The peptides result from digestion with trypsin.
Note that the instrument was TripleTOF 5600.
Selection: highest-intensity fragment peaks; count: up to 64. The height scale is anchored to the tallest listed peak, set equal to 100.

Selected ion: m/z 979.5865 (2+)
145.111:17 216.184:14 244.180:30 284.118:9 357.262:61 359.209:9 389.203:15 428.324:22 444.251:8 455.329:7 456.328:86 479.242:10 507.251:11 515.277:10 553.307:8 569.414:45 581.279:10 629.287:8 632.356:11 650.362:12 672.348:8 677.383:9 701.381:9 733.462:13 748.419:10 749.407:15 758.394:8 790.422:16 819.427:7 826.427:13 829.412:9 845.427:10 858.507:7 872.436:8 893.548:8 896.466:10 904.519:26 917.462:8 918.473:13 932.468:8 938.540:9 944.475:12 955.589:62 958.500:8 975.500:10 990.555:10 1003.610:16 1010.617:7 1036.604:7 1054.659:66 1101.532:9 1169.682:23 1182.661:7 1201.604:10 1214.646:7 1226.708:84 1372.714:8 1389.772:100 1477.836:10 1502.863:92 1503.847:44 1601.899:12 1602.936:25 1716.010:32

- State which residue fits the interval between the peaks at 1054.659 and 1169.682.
  Taking the difference yields 115.023, in agreement with aspartate (D), residue mass 115.027.

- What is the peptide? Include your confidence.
  [iTRAQ4plex]-VLVLYGDVPLLTAATLR
P(correct): 0.99

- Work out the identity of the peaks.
  tag ion	145.111
a1	216.184
b1	244.180
b2	357.262
b3	456.328
b4	569.414
b7	904.519
y9	955.589
b8	1003.610
y10	1054.659
y11	1169.682
y12	1226.708
y13	1389.772
y14	1502.863
y15	1601.899

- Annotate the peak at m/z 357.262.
  Ion b2 is the peak at m/z 357.262: the first 2 residues (VL), charge 1+.